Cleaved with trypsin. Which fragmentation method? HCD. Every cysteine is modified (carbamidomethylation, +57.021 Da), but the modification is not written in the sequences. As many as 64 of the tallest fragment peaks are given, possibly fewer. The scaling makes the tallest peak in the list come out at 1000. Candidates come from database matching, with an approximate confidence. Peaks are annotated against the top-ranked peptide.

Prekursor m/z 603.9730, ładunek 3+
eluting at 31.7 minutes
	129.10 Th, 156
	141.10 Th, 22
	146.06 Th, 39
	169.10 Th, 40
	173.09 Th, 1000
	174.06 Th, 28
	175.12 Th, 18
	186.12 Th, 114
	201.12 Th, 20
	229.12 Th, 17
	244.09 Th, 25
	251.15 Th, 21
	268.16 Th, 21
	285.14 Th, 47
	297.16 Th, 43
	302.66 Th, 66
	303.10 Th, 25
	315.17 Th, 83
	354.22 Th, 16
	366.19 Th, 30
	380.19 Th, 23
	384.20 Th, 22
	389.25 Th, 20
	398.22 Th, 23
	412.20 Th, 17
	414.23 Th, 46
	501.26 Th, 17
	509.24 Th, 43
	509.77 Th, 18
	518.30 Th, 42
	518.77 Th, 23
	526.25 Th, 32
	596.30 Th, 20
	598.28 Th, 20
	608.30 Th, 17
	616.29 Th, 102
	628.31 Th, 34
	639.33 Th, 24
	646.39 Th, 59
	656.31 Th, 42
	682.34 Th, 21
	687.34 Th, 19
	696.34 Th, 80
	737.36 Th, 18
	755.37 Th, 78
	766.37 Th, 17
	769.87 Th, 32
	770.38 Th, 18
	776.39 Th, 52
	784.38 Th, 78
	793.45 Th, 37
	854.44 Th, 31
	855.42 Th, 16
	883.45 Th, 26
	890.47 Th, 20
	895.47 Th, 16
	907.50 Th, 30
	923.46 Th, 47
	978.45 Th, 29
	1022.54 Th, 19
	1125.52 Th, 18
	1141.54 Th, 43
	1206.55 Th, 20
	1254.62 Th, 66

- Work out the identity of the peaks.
  173.09 (y2); 186.12 (b2); 616.29 (b6); 315.17 (b3); 696.34 (b13(2+)); 784.38 (b8); 1254.62 (b12); 285.14 (int HF); 414.23 (b4); 509.24 (int EEIH); 1141.54 (b11); 297.16 (b3-H2O); 169.10 (b2-NH3); 526.25 (int PAVEE); 769.87 (b14(2+)); 883.45 (b9); 639.33 (int PAVEEI); 398.22 (int IHF); 380.19 (int EIH); 384.20 (int HFV); 251.15 (int IH); 268.16 (int PAV); 201.12 (int EV-CO); 598.28 (b6-H2O); 687.34 (b13-H2O(2+)); 229.12 (int EV); 501.26 (b5); 766.37 (b8-H2O)

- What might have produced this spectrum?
  1. GKEVSDPAVEEIHFVPG, probability 0.99

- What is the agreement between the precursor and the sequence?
  The theoretical value, m/z 603.9721, yields a relative error of +1.5 ppm.

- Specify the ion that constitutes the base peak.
  The peak at m/z 173.09 comes from y2, that is, the last 2 residues (PG), charge 1+.

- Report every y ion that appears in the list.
  y2.

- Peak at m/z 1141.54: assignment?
  You are looking at b11 at m/z 1141.54, which corresponds to the first 11 residues (GKEVSDPAVEE), charge 1+.